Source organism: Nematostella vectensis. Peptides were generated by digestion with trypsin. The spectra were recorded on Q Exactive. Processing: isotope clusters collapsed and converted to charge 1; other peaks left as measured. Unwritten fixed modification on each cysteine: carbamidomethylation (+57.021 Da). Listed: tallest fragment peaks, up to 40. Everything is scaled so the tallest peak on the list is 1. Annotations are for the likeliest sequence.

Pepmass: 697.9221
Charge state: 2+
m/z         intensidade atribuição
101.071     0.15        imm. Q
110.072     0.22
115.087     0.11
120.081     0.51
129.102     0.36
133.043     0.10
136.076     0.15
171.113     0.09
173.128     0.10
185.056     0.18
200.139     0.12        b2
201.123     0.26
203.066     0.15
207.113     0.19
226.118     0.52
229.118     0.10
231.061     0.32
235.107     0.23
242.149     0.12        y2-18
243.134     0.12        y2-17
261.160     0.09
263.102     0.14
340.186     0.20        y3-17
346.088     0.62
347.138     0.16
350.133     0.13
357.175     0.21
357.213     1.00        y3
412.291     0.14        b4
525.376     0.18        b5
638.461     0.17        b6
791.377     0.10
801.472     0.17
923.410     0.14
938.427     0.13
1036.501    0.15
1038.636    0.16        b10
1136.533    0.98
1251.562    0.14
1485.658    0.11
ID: AKLVIIANNTPQL 90%
Calculated mass: 1393.8293 Da
Mass error: +0.2 ppm
Intensity explained: 26%
Bonds covered: 5 of 12
Protein match: Large ribosomal subunit protein eL30 (NEMVEDRAFT_v1g180772, A7RQD8)
Protein's organism: Nematostella vectensis
Precursor neutral mass: 1393.830 Da
Termini: one end was not made by the enzyme